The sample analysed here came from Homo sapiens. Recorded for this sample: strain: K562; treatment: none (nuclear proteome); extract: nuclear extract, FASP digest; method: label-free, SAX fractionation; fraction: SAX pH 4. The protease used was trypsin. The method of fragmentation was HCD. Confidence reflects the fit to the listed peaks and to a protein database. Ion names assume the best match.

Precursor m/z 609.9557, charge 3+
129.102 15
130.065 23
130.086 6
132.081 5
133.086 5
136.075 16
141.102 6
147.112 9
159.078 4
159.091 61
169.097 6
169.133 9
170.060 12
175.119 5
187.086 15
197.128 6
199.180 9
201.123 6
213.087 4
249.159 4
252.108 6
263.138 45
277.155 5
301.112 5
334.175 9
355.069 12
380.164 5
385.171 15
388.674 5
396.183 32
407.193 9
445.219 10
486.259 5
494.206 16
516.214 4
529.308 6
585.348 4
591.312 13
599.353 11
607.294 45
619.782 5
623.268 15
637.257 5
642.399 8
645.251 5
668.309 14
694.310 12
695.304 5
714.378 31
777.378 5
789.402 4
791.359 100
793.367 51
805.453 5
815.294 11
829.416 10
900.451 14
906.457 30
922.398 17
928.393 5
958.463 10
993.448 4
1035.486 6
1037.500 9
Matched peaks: 147.112 y1; 407.193 y3; 623.268 y5; 694.310 y6; 791.359 y7; 396.183 y7(2+); 922.398 y8; 1035.486 y9; 252.108 b2; 380.164 b3; 494.206 b4; 607.294 b5; 793.367 b6; 906.457 b7; 1037.500 b8; 129.102 y1-H2O; 130.086 y1-NH3; 388.674 b6-NH3(2+); 445.219 b7-NH3(2+); 141.102 PA-CO internal; 169.097 PA internal; 385.171 PASE internal; 516.214 PASEM internal; 645.251 PASEME internal; 159.091 imm W
ID: NHQNIWLMPASEMEK
ID confidence: 99%
Bond coverage: 11 of 14
Precursor neutral mass: 1826.845 Da
Likely also present: SDDHTVC(+57.02)LWDINAGPK [z=3] - 599.353 y6; 714.378 y7; 815.294 b7; 900.451 y8